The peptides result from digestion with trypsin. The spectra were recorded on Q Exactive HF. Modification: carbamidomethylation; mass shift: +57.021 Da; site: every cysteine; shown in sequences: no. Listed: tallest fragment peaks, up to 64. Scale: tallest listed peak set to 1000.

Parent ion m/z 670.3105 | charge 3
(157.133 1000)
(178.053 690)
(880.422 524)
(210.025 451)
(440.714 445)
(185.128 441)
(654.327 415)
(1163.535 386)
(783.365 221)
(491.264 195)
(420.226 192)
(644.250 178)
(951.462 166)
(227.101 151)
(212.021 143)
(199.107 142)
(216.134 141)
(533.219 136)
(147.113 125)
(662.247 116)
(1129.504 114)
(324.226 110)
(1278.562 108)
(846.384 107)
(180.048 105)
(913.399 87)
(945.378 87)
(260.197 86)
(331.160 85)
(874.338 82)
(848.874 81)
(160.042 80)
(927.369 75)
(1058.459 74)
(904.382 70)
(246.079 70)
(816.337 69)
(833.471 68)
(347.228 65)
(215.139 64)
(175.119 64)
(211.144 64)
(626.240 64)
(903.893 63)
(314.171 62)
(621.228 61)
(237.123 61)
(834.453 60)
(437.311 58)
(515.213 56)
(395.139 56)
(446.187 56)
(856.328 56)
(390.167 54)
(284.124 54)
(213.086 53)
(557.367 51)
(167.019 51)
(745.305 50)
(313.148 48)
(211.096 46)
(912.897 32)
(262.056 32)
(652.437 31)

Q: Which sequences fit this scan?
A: ALESDSKDPDAPEYACIK 99%

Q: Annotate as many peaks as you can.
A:
m/z 147.113: y1
m/z 157.133: a2
m/z 185.128: b2
m/z 199.107: internal PE-CO
m/z 213.086: internal DP
m/z 216.134: internal SK
m/z 227.101: internal PE
m/z 260.197: y2
m/z 284.124: internal PDA
m/z 313.148: internal DSK-H2O
m/z 314.171: b3
m/z 331.160: internal DSK
m/z 390.167: internal PEY
m/z 395.139: internal YAC
m/z 420.226: y3
m/z 440.714: y7++
m/z 446.187: internal DSKD
m/z 491.264: y4
m/z 654.327: y5
m/z 783.365: y6
m/z 846.384: b8
m/z 880.422: y7
m/z 903.893: y16-H2O++
m/z 904.382: y16-NH3++
m/z 912.897: y16++
m/z 951.462: y8
m/z 1058.459: b10
m/z 1129.504: b11
m/z 1163.535: y10
m/z 1278.562: y11

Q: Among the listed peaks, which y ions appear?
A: y1, y2, y3, y4, y5, y6, y7, y8, y10, y11 and y16.

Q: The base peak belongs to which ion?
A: The ion a2 accounts for m/z 157.133: the first 2 residues (AL), charge 1+, minus CO.